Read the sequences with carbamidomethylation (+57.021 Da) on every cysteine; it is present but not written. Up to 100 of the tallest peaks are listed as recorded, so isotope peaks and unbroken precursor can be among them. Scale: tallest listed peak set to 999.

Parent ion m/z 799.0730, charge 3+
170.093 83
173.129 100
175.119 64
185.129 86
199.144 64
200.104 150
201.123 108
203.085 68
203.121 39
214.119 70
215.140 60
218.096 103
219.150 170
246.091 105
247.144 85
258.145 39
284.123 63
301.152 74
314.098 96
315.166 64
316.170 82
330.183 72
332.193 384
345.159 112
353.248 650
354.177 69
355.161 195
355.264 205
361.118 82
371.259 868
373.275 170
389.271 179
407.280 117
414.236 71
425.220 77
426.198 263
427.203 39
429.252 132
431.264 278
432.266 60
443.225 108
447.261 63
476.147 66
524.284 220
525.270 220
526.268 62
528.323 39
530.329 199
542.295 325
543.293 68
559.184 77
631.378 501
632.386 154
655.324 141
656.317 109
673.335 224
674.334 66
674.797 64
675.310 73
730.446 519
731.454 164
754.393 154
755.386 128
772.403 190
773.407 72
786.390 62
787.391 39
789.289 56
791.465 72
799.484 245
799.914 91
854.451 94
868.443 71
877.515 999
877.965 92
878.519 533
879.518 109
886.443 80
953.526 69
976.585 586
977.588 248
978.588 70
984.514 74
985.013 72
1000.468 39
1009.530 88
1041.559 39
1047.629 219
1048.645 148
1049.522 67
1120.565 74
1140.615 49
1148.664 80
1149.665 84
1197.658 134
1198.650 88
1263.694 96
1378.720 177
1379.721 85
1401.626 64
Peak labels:
877.515 → y8
976.585 → y9
878.519 → y8 iso1
730.446 → y7
631.378 → y6
332.193 → y3
542.295 → b6
431.264 → y4
426.198 → b5-NH3
977.588 → y9 iso1
673.335 → b7
524.284 → b6-H2O
525.270 → b6-NH3
1047.629 → y10
530.329 → y5
355.161 → b4-NH3
772.403 → b8
1378.720 → y13
219.150 → internal-VF-CO
731.454 → y7 iso1
632.386 → y6 iso1
754.393 → b8-H2O
200.104 → b2
1048.645 → y10 iso1
655.324 → b7-H2O
755.386 → y14++
345.159 → internal-MVN
879.518 → y8 iso2
656.317 → b7-H2O iso1
201.123 → internal-VT
443.225 → b5
246.091 → internal-NM
218.096 → internal-NM-CO
173.129 → internal-VT-CO
1263.694 → y12
1379.721 → y13 iso1
247.144 → internal-VF
1149.665 → y11 iso1
361.118 → internal-NMD
886.443 → b9
1148.664 → y11
425.220 → b5-H2O
301.152 → b3
773.407 → b8 iso1
330.183 → internal-VMV
868.443 → b9-H2O
414.236 → y4-NH3
978.588 → y9 iso2
214.119 → internal-VN
354.177 → b4-H2O
543.293 → b6 iso1
476.147 → internal-NMDD
674.334 → b7 iso1
315.166 → y3-NH3
1401.626 → b14-H2O
199.144 → internal-VV
447.261 → internal-VFVT
284.123 → b3-NH3
526.268 → b6-NH3 iso1
432.266 → y4 iso1
258.145 → y2-NH3
1000.468 → b10-NH3
427.203 → b5-NH3 iso1
Suggested sequence: QATAAVMVNMDDTAVFVTVVGQK (prob. 99%)
Elemental formula: C103H171N27O34S2 | Intensity explained: 69% | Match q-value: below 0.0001 | Species: Photorhabdus laumondii

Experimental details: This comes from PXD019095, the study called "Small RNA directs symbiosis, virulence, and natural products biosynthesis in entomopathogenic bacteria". The sample material stems from Photorhabdus laumondii. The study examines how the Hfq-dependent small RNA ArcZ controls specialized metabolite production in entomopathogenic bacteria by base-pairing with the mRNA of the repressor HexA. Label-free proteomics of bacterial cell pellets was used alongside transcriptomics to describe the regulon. Protease for the digest: trypsin. Data acquired on Q Exactive.